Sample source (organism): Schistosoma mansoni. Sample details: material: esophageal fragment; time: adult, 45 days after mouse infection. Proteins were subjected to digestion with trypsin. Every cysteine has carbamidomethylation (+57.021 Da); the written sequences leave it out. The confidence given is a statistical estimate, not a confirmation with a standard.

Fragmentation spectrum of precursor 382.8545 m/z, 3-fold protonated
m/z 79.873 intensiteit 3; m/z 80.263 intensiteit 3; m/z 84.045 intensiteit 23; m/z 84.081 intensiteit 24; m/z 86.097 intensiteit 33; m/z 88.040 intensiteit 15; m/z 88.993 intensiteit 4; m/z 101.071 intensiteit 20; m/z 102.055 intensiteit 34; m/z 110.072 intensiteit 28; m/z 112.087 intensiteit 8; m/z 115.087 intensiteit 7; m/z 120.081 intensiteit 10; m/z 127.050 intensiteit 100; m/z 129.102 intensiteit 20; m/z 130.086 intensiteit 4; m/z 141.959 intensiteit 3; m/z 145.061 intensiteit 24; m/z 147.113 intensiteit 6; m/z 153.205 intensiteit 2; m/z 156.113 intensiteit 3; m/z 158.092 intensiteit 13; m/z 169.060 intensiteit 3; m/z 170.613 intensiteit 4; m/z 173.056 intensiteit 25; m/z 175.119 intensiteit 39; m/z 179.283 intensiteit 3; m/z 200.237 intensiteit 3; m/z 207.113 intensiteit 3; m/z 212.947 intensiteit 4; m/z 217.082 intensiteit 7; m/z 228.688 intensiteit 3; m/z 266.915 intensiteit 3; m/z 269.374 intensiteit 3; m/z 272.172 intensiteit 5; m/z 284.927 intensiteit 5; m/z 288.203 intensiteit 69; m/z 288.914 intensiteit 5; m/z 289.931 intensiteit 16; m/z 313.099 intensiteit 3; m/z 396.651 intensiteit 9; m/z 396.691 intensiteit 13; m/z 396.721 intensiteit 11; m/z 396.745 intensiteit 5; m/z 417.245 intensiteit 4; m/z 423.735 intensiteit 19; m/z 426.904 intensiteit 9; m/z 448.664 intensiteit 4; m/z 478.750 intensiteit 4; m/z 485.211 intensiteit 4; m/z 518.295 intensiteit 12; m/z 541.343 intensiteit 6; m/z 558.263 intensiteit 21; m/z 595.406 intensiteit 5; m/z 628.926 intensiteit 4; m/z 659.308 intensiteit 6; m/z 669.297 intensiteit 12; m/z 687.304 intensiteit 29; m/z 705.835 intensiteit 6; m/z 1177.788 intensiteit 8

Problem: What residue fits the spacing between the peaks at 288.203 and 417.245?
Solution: It works out to 129.042, which fits glutamate (E) (residue mass 129.043).

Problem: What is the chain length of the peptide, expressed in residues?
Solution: 10 amino acid residues.

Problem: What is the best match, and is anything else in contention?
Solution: GDEGNRTEIR (very high, 98%)

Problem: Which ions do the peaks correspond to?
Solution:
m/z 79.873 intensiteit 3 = ?; m/z 80.263 intensiteit 3 = ?; m/z 84.045 intensiteit 23 = imm E-18; m/z 84.081 intensiteit 24 = ?; m/z 86.097 intensiteit 33 = imm L/I; m/z 88.040 intensiteit 15 = imm D; m/z 88.993 intensiteit 4 = ?; m/z 101.071 intensiteit 20 = ?; m/z 102.055 intensiteit 34 = imm E; m/z 110.072 intensiteit 28 = ?; m/z 112.087 intensiteit 8 = imm R-17; m/z 115.087 intensiteit 7 = ?; m/z 120.081 intensiteit 10 = ?; m/z 127.050 intensiteit 100 = ?; m/z 129.102 intensiteit 20 = ?; m/z 130.086 intensiteit 4 = ?; m/z 141.959 intensiteit 3 = ?; m/z 145.061 intensiteit 24 = a2; m/z 147.113 intensiteit 6 = ?; m/z 153.205 intensiteit 2 = ?; m/z 156.113 intensiteit 3 = ?; m/z 158.092 intensiteit 13 = y1-17; m/z 169.060 intensiteit 3 = ?; m/z 170.613 intensiteit 4 = ?; m/z 173.056 intensiteit 25 = b2; m/z 175.119 intensiteit 39 = y1; m/z 179.283 intensiteit 3 = ?; m/z 200.237 intensiteit 3 = ?; m/z 207.113 intensiteit 3 = ?; m/z 212.947 intensiteit 4 = ?; m/z 217.082 intensiteit 7 = ?; m/z 228.688 intensiteit 3 = ?; m/z 266.915 intensiteit 3 = ?; m/z 269.374 intensiteit 3 = ?; m/z 272.172 intensiteit 5 = ?; m/z 284.927 intensiteit 5 = ?; m/z 288.203 intensiteit 69 = y2; m/z 288.914 intensiteit 5 = ?; m/z 289.931 intensiteit 16 = ?; m/z 313.099 intensiteit 3 = ?; m/z 396.651 intensiteit 9 = ?; m/z 396.691 intensiteit 13 = ?; m/z 396.721 intensiteit 11 = ?; m/z 396.745 intensiteit 5 = ?; m/z 417.245 intensiteit 4 = y3; m/z 423.735 intensiteit 19 = ?; m/z 426.904 intensiteit 9 = ?; m/z 448.664 intensiteit 4 = ?; m/z 478.750 intensiteit 4 = y8-18^2; m/z 485.211 intensiteit 4 = ?; m/z 518.295 intensiteit 12 = y4; m/z 541.343 intensiteit 6 = ?; m/z 558.263 intensiteit 21 = ?; m/z 595.406 intensiteit 5 = ?; m/z 628.926 intensiteit 4 = ?; m/z 659.308 intensiteit 6 = ?; m/z 669.297 intensiteit 12 = ?; m/z 687.304 intensiteit 29 = ?; m/z 705.835 intensiteit 6 = ?; m/z 1177.788 intensiteit 8 = ?

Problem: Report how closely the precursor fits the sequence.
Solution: Calculation gives m/z 382.8548, hence an error of -0.7 ppm.

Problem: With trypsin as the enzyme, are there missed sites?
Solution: The count is 1, after R6.

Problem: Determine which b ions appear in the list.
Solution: b2.

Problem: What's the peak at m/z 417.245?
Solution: The peak at m/z 417.245 is y3: the last 3 residues (EIR), charge 1+.